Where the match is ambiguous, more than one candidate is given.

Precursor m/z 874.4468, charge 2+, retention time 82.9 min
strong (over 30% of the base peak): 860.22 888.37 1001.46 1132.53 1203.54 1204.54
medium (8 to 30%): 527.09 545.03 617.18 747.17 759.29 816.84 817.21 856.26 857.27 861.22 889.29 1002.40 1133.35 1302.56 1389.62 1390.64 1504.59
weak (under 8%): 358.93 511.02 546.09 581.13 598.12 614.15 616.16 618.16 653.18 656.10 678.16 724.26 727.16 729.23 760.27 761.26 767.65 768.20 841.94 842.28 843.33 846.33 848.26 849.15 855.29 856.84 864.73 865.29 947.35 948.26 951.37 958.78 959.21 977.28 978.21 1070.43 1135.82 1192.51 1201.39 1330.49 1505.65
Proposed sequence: DKDSVAMLPIMEASLK
How sure: 0.99
Modified residues: none | Theoretical neutral mass: 1746.8896 Da | Matched intensity: 75% | Bonds covered: 11 of 15
Labelled peaks:
mz,ion
358.93,b3
527.09,b5-H2O
545.03,b5
546.09,b5+i
598.12,b6-H2O
616.16,b6
678.16,y6
729.23,b7-H2O
747.17,b7
816.84,y15²⁺
842.28,b8-H2O
860.22,b8
861.22,b8+i
865.29,parent-H2O²⁺
888.37,y8
889.29,y8+i
1001.46,y9
1002.40,y9+i
1070.43,b10
1132.53,y10
1133.35,y10+i
1201.39,b11
1203.54,y11
1204.54,y11+i
1302.56,y12
1330.49,b12
1389.62,y13
1390.64,y13+i
1504.59,y14
1505.65,y14+i

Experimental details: Species of origin: Rhizobium cf. leguminosarum. Experimental condition: material: whole cell lysate; treatment: sulfoquinovose. Digestion protease: trypsin. The mass spectrometer used was LTQ Orbitrap Elite, with CID as the fragmentation method. Expect fragment mass errors of up to 0.5 m/z.